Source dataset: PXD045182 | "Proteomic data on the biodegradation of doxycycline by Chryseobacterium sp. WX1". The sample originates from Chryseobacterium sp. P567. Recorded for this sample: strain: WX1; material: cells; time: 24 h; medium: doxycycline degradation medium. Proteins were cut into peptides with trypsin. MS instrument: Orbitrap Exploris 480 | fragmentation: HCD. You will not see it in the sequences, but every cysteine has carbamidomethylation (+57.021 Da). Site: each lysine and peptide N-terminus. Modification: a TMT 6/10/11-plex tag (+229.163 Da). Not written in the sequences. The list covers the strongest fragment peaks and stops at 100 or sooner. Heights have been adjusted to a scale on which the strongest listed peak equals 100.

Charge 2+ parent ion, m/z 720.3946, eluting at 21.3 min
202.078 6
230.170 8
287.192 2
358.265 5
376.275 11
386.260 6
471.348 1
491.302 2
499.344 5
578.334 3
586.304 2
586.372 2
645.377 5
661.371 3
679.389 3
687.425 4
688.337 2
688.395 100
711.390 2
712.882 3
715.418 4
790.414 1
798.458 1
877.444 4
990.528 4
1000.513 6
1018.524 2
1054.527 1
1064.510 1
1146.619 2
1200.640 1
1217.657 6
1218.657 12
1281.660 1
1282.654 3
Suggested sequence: GVLSEM(+15.99)SDK
Assignment confidence: confident, 99%
Alternative assignments: none close
Observed mass: 1438.775 Da
Residues the ladder does not order: none
Assigned peaks: 688.395: precursor-CH4SO^2 | 376.275: y(1) | 230.170: whole tag | 386.260: b(2) | 1000.513: b(8)-CH4SO | 358.265: a(2) | 499.344: b(3) | 715.418: b(5) | 877.444: y(6)-CH4SO | 990.528: y(7)-CH4SO | 687.425: a(5) | 661.371: y(4)-CH4SO | 578.334: y(3) | 287.192: b(1) | 586.372: b(4) | 491.302: y(2) | 711.390: precursor-H2O^2 | 790.414: y(5)-CH4SO | 1064.510: b(8) | 798.458: b(6)-CH4SO | 1054.527: y(7) | 471.348: a(3)